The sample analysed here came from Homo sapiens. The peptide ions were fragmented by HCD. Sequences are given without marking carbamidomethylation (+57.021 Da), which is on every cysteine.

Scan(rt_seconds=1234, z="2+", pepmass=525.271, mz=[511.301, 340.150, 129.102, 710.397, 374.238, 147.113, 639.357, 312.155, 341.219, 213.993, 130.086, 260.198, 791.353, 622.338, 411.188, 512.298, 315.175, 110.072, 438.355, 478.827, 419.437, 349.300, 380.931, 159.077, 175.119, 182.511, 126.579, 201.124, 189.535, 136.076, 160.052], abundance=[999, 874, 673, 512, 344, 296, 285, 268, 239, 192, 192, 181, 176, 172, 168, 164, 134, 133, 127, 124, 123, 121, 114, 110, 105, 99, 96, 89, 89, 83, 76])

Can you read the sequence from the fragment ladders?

Precursor at m/z 525.271 and 2+, hence neutral mass 1048.527 Da.

Here is the y series, read from the C-terminus and starting from water plus a proton (19.018):
y1 147.113: +128.095 = K
y2 260.198: +113.085 = L/I
y3 374.238: +114.040 = N
y4 511.301: +137.063 = H
y5 639.357: +128.056 = Q
y6 710.397: +71.040 = A
Last y ion to MH+: 339.14 = residues not identified by this step

Here is the b series, read from the N-terminus and starting from a proton (1.007):
b ion 340.150: +339.143 = residues not identified by this step
b ion 411.188: +71.038 = A

These singly charged ions give only part of the sequence: (339.143 Da)AQHNLK. L is written for L/I.

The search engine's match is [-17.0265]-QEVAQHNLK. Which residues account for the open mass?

[-17.0265]-QEV weighs 339.143, for the gap of 339.143.
Its calculated mass is 1048.530 Da, and the precursor gives 1048.527.

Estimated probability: 0.99
Identified fragments: {"511.301": "y4", "340.150": "b3", "129.102": "y1-H2O", "710.397": "y6", "374.238": "y3", "147.113": "y1", "639.357": "y5", "312.155": "a3", "130.086": "y1-NH3", "260.198": "y2", "622.338": "y5-NH3", "411.188": "b4", "110.072": "imm(H)"}